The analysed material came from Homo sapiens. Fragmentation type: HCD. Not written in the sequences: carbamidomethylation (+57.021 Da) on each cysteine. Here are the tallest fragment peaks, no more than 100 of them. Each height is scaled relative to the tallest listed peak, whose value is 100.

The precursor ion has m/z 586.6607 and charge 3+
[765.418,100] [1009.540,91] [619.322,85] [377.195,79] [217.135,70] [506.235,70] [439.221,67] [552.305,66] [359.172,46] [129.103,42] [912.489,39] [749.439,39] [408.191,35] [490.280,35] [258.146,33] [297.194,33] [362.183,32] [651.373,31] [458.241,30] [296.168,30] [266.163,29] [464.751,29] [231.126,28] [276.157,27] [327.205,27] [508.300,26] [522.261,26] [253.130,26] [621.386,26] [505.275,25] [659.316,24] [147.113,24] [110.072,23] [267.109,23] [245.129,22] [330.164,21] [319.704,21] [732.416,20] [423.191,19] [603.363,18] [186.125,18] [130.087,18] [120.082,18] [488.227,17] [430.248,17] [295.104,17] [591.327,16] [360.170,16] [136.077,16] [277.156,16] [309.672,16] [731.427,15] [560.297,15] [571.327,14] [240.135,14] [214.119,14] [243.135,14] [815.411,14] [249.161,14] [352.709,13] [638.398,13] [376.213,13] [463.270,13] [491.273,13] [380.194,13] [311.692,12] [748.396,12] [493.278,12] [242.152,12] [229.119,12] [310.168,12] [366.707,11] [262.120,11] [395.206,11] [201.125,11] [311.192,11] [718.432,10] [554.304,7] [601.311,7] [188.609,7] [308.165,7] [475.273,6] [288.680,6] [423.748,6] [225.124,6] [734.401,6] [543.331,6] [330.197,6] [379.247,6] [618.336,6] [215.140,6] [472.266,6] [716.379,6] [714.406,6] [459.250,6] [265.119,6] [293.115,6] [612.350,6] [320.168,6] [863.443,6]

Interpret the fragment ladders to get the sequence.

For the precursor at m/z 586.6607 in charge state 3+, the neutral mass is 1756.960 Da.

From the C-terminus, the y series, with water plus one proton (19.018) as its origin:
y1 147.113: +128.095 = K
y2 276.157: +129.044 = E
y3 439.221: +163.064 = Y
y4 552.305: +113.084 = L/I
y5 651.373: +99.068 = V
y6 765.418: +114.045 = N
y7 912.489: +147.071 = F
y8 1009.540: +97.051 = P
What is left from the last y ion to MH+: 748.43 = a stretch of undetermined residues

b ladder from the N-terminus, baseline proton = 1.007:
b2 266.163: +265.156 = a gap that may be H + K (this step gives no order)
b3 395.206: +129.043 = E
b? 749.439: +354.233 = a stretch of undetermined residues

From these steps alone: [gap 265.156]E[gap 354.233]PFNVLYEK. Leu and Ile weigh the same, so both are written L.

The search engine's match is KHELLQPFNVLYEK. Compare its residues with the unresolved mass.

KH accounts for the 265.156 gap (calc. 265.154).
LLQ accounts for the 354.233 gap (calc. 354.227).
Calculated mass 1756.951 Da; observed 1756.960 Da.

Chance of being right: 99%
Annotated peaks: imm(H) (110.072), imm(F) (120.082), y1-18 (129.103), y1-17 (130.087), imm(Y) (136.077), y1 (147.113), internal NV-28 (186.125), internal NV (214.119), internal EL-28 (215.140), internal PF-28 (217.135), internal EL-18 (225.124), internal LQ (242.152), internal EL (243.135), internal PF (245.129), internal LY-28 (249.161), y2-18 (258.146), internal FN (262.120), internal YE-28 (265.119), b2 (266.163), internal HE (267.109), y2 (276.157), internal LY (277.156), internal YE (293.115), b5^2 (311.192), internal NVL (327.205), internal PFN (359.172), internal HEL-18 (362.183), b6-17^2 (366.707), b3-18 (377.195), internal HEL (380.194), b3 (395.206), b7^2 (423.748), y3 (439.221), internal PFNV (458.241), b4-18 (490.280), internal HELL (493.278), y8^2 (505.275), y4 (552.305), b9^2 (554.304), y9-18^2 (560.297), internal PFNVL (571.327), b5-18 (603.363), y5 (651.373), b6-18 (731.427), y6-17 (748.396), b6 (749.439), y6 (765.418), y7 (912.489), y8 (1009.540)